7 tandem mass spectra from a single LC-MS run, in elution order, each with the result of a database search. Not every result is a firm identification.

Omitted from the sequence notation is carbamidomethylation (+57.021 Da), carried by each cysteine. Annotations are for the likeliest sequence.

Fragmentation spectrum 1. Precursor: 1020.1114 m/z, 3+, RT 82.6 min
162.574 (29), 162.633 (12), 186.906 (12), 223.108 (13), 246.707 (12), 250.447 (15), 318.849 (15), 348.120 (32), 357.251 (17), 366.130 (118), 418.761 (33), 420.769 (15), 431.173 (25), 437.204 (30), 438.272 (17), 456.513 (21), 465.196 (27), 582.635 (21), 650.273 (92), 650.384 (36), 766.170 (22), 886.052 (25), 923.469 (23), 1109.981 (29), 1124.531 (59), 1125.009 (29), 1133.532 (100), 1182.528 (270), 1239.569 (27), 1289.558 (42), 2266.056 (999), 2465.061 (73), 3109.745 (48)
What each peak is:
ion	m/z
y(3)	357.251
y(8)	923.469
y(22)++	1182.528
y(23)	2465.061
b(3)	366.130
b(4)	465.196
y(21)-H2O++	1125.009
y(22)-H3PO4	2266.056
y(22)-H3PO4++	1133.532
b(3)-H2O	348.120
a(2)	223.108
a(4)	437.204
Best match: YSDVETPPSATGYSYAEDSDSGVRS(ph)PLK, tentative; alternatively YSDVETPPSATGYSYAEDSDS(ph)GVRSPLK, speculative
Same sequence; the site is what is uncertain.

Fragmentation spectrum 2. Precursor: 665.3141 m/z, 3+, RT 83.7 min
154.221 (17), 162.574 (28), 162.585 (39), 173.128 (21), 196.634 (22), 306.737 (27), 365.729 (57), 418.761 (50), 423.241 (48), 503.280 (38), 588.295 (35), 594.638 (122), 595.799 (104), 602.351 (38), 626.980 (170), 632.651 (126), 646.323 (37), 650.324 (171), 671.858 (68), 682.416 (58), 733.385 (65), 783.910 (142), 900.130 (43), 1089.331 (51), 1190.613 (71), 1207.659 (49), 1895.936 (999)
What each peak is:
ion	m/z
y(4)	503.280
y(5)	602.351
y(6)++	365.729
y(7)++	423.241
y(10)-H3PO4	1190.613
y(10)-H3PO4++	595.799
y(12)-H3PO4++	733.385
y(13)-H3PO4++	783.910
p-H3PO4+++	632.651
Best match: NSQTFKS(ph)FEDKVENIK, good
PTMs: phosphorylation on S7 | From protein: Tumor protein D54-like isoform X1 (LOC113094683, A0A6P6P616)

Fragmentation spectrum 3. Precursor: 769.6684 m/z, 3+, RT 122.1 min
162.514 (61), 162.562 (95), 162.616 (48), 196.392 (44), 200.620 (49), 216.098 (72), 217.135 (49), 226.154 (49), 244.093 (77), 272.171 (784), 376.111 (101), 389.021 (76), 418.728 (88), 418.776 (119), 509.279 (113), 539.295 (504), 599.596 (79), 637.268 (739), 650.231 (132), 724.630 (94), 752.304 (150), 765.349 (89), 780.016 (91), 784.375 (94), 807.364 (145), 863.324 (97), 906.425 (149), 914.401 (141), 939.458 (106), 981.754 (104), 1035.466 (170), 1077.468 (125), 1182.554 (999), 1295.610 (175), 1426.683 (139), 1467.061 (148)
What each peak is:
ion	m/z
y(2)	272.171
y(5)	637.268
y(6)	752.304
b(2)	244.093
b(7)	807.364
b(8)	906.425
b(9)	1035.466
b(10)	1182.554
b(11)	1295.610
b(12)	1426.683
y(5)-H3PO4	539.295
y(7)-H2O	863.324
y(8)-H3PO4	914.401
a(2)	216.098
Best match: NEESPHIVEFLMEDPST(ph)PR, good; alternatively NEESPHIVEFLMEDPS(ph)TPR, speculative
Same sequence; the site is what is uncertain.
PTMs: phosphorylation on T17 | From protein: Cullin-9 isoform X1 (cul9, A0A6P6L993)

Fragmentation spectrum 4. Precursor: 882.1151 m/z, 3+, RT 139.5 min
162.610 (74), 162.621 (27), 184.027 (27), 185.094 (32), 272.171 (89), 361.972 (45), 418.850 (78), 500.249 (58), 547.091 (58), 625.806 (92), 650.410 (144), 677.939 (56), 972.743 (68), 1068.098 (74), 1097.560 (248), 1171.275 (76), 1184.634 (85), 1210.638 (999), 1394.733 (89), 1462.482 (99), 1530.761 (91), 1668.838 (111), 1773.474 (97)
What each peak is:
ion	m/z
y(2)	272.171
y(11)++	625.806
b(9)	1097.560
b(10)	1210.638
b(12)	1394.733
y(14)-NH3	1530.761
Best match: LPEFRPEEVLPSPTLQSLATS(ph)PR, tentative; alternatively LPEFRPEEVLPSPTLQS(ph)LATSPR, speculative
Same sequence; the site is what is uncertain.

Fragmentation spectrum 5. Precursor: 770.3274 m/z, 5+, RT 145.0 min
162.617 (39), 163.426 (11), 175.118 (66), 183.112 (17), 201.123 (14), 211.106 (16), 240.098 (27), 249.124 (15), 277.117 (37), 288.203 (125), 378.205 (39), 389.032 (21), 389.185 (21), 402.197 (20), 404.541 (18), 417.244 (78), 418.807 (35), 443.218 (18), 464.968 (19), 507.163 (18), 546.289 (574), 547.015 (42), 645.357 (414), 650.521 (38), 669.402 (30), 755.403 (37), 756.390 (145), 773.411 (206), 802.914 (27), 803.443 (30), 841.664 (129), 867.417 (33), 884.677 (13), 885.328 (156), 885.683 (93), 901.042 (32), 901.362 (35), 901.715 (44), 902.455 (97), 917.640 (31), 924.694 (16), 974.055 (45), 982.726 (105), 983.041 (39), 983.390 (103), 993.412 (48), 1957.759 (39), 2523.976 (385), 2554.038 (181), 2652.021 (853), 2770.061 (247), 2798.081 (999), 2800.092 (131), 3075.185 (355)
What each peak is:
ion	m/z
y(1)	175.118
y(2)	288.203
y(3)	417.244
y(4)	546.289
y(5)	645.357
y(6)	773.411
y(7)	902.455
b(4)	402.197
b(21)+++	841.664
b(22)	2652.021
b(22)+++	884.677
b(24)+++	982.726
b(25)	3075.185
y(6)-H2O	755.403
y(6)-NH3	756.390
y(6)-H2O++	378.205
y(7)-NH3++	443.218
b(22)-H3PO4	2554.038
internal EF-CO	249.124
internal EF	277.117
Best match: SAKDS(ph)DDDEEVVHVDRDHFMDEFFEQVEEIR, good
PTMs: phosphorylation on S5 | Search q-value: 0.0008 | From protein: Syntaxin-1B (LOC113119657, A0A6P6RH79)

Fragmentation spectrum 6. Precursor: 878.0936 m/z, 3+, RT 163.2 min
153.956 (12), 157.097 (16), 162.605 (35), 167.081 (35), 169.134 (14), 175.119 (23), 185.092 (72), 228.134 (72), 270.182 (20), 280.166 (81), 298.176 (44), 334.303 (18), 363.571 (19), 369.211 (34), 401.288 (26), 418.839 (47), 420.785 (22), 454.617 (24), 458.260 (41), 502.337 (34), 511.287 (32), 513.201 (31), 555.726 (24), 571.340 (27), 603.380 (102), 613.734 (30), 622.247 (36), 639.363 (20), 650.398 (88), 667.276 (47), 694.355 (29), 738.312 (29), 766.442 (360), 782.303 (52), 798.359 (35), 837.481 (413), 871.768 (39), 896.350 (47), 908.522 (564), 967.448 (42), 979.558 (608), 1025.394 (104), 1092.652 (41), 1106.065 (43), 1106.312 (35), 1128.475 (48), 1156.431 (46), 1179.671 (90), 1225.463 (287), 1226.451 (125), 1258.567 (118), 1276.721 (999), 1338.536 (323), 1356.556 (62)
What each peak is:
ion	m/z
y(1)	175.119
y(3)	401.288
y(4)	502.337
y(5)	603.380
y(6)	766.442
y(7)	837.481
y(8)	908.522
y(9)	979.558
y(10)	1092.652
y(11)	1179.671
y(12)	1276.721
b(5)	667.276
b(6)	782.303
b(7)	896.350
b(8)	1025.394
b(8)++	513.201
b(9)	1156.431
b(11)	1356.556
b(10)-H2O	1225.463
b(10)-NH3	1226.451
b(11)-H3PO4	1258.567
b(11)-H2O	1338.536
internal PS-CO	157.097
internal PS-H2O	167.081
internal PS	185.092
internal SLP-H2O	280.166
internal SLP	298.176
internal PSIA	369.211
internal PSIAAA	511.287
Best match: TRS(ph)LEDNEMSLPSIAAAYTTILR, good; alternatively T(ph)RSLEDNEMSLPSIAAAYTTILR, speculative
Same sequence; the site is what is uncertain.
PTMs: phosphorylation on S3

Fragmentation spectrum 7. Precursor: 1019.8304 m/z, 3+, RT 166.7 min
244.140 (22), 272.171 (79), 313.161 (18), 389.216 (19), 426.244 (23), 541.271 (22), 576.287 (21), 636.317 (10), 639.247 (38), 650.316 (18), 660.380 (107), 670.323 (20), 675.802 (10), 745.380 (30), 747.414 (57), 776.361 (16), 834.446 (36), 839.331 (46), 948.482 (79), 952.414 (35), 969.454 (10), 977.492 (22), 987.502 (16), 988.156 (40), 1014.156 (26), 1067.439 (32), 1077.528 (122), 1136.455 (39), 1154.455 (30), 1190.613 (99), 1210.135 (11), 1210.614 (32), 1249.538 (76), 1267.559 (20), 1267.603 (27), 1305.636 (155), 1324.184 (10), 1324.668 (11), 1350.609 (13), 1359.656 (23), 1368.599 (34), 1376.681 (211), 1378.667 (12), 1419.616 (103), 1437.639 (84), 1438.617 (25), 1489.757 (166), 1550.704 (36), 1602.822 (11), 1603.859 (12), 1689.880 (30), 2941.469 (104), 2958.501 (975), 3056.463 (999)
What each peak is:
ion	m/z
y(2)	272.171
y(5)	660.380
y(6)	747.414
y(7)	834.446
y(8)	948.482
y(9)	1077.528
y(10)	1190.613
y(11)	1305.636
y(12)	1376.681
y(13)	1489.757
y(13)++	745.380
y(14)	1602.822
y(15)	1689.880
y(22)++	1210.135
y(24)++	1324.184
b(2)	244.140
b(5)	639.247
b(7)	839.331
b(8)	952.414
b(9)	1067.439
b(10)	1154.455
b(11)	1267.559
b(12)	1368.599
y(12)-NH3	1359.656
y(18)-NH3++	987.502
b(3)-H3PO4	313.161
b(4)-H3PO4	426.244
b(5)-H3PO4	541.271
b(9)-H3PO4	969.454
b(10)-H2O	1136.455
b(11)-H2O	1249.538
b(12)-H2O	1350.609
b(12)-H2O++	675.802
b(13)-H2O	1437.639
b(13)-NH3	1438.617
b(14)-H2O	1550.704
b(14)-NH3++	776.361
p-NH3+++	1014.156
internal PYK	389.216
Best match: RSS(ph)LDAEIDSLTSILADLENSSPYKPR, good; alternatively RS(ph)SLDAEIDSLTSILADLENSSPYKPR, speculative
Same sequence; the site is what is uncertain.
PTMs: phosphorylation on S3 | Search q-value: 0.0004

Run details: The sample comes from Carassius carassius. The study asks how protein phosphorylation in the brain and liver of the anoxia-tolerant crucian carp changes during anoxia and reoxygenation. Fish were kept 5 days in normoxia, 5 days in anoxia, or 5 days in anoxia followed by 1 day of reoxygenation, and phosphopeptides were quantified label-free. This deposit holds only brain runs. Sample conditions: material: brain; extract: phosphopeptides (TiO2 enrichment). Peptides were produced with trypsin as the protease. The spectra were recorded on Q Exactive.